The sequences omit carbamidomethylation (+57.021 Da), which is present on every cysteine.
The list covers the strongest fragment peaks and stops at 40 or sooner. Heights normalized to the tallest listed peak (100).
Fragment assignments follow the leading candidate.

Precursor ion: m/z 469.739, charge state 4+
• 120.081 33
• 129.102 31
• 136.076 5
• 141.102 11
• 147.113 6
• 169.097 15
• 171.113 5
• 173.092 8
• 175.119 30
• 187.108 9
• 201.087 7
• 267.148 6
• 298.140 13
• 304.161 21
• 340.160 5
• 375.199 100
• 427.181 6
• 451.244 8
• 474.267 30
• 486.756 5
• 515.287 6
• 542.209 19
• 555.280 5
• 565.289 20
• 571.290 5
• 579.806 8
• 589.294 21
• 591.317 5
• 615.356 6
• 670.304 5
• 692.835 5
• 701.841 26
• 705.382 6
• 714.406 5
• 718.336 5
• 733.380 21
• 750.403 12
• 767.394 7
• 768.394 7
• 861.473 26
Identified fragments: 175.119 y1 +R | 304.161 y2 +E | 375.199 y3 +A | 474.267 y4 +V | 589.294 y5 +D | 718.336 y6 +E | 451.244 b3 +FFR | 565.289 b4 +N | 733.380 b6 +PA | 861.473 b7 +K | 515.287 b9++ +PA | 579.806 b10++ +E | 701.841 b12++ +ED | 692.835 b12-H2O++ | 267.148 a2 | 705.382 a6 | 141.102 internal-PA-CO | 169.097 internal-PA | 171.113 internal-VA | 173.092 internal-AE-CO | 201.087 internal-AE | 298.140 internal-PAE | 427.181 internal-PAEE | 542.209 internal-PAEED | 120.081 F immonium
ID: FFRNPAKPAEEDVAER
Reliability: confident
Modifications: none
Chemical formula: C83H126N24O26
Monoisotopic mass: 1874.9275 Da
Share of listed intensity explained: 79%
Observed mass: 1874.927 Da
Order taken from the database: F1-R3, P5-A6, P8-A9

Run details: Recorded for this sample: run type: standard. Precursors were fragmented using HCD. Origin: chemical peptide synthesis.